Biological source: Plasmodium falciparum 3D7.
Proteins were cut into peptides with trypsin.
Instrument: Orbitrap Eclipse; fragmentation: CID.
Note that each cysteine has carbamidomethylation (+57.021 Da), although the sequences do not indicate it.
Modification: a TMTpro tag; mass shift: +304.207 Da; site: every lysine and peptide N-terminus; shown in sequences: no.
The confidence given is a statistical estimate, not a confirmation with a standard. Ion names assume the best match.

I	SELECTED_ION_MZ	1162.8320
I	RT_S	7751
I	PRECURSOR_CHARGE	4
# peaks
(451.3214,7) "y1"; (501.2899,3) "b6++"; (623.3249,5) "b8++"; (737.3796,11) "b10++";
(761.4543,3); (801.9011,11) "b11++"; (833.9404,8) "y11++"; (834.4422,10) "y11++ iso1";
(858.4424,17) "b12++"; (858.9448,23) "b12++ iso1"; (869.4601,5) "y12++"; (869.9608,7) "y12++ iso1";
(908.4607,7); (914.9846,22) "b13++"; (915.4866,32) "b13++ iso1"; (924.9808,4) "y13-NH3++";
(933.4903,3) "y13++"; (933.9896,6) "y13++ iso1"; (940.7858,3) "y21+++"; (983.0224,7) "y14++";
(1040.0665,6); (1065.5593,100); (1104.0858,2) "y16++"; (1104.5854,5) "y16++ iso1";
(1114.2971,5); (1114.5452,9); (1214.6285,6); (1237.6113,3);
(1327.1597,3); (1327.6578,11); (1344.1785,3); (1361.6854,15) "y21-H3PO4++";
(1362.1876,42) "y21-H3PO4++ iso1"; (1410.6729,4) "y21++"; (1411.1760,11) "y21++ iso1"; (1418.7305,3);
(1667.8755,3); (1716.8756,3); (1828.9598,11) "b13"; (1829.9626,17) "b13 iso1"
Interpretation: NRPLTDEDLDELLPS(ph)EGYEIVQAPEEYEAIRNNK (likely, 65%); alternatively NRPLTDEDLDELLPSEGY(ph)EIVQAPEEYEAIRNNK (unlikely, 25%)
The fragments leave the site open.
Protein match: Splicing factor 3B subunit 1, putative (PF3D7_0308900, O77327); Residues: 407-440; Measured neutral mass: 4647.299 Da